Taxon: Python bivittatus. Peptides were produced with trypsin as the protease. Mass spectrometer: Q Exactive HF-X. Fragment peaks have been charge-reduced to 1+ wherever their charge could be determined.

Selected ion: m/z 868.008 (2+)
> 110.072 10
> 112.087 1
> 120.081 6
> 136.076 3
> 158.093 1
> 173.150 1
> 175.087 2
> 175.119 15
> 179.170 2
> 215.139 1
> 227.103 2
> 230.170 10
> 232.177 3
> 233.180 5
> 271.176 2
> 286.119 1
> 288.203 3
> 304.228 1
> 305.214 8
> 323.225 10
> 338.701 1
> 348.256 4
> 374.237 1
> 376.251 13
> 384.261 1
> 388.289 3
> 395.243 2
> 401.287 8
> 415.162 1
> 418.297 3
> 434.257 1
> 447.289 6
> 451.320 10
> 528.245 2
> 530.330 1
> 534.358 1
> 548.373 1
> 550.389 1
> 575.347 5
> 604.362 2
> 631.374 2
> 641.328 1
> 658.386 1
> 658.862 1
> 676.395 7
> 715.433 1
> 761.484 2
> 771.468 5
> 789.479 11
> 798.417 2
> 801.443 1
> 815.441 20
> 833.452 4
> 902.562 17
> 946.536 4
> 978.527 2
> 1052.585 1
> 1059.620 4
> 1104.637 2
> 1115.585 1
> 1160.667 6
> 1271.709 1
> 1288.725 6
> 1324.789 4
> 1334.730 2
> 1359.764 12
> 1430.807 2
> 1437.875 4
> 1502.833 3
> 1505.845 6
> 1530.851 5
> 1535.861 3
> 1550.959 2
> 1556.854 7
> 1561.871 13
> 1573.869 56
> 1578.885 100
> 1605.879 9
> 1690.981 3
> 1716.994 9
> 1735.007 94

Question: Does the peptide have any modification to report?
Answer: Yes (a TMTpro tag on the N-terminus and oxidation on W7).

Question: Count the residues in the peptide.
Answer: 12 residues long.

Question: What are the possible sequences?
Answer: [TMTpro]-AAQTLLW[Oxidation]TELIR
Assignment confidence: 0.90

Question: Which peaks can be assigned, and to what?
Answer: 1735.01 [parent]; 815.44 [y6-H2O]; 902.56 [b6]; 175.12 [y1]; 376.25 [b1]; 1359.76 [y11]; 789.48 [b5]; 305.21 [cleaved tag]; 401.29 [y3]; 676.40 [b4]; 1288.73 [y10]; 1160.67 [y9]; 447.29 [b2]; 575.35 [b3]; 771.47 [b5-H2O]; 1059.62 [y8]; 833.45 [y6]; 348.26 [a1]; 946.54 [y7]; 288.20 [y2]; 271.18 [y2-NH3]; 631.37 [y5]; 761.48 [a5]; 1104.64 [b7]; 1334.73 [b9]; 158.09 [y1-NH3]; 384.26 [y3-NH3]; 1271.71 [y10-NH3]; 658.39 [b4-H2O]; 530.33 [y4]; 112.09 [imm(R-NH3)]

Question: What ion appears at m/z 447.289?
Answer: The ion observed at m/z 447.289 is b2. It represents the first 2 residues (AA), charge 1+.

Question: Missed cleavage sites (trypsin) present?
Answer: Zero.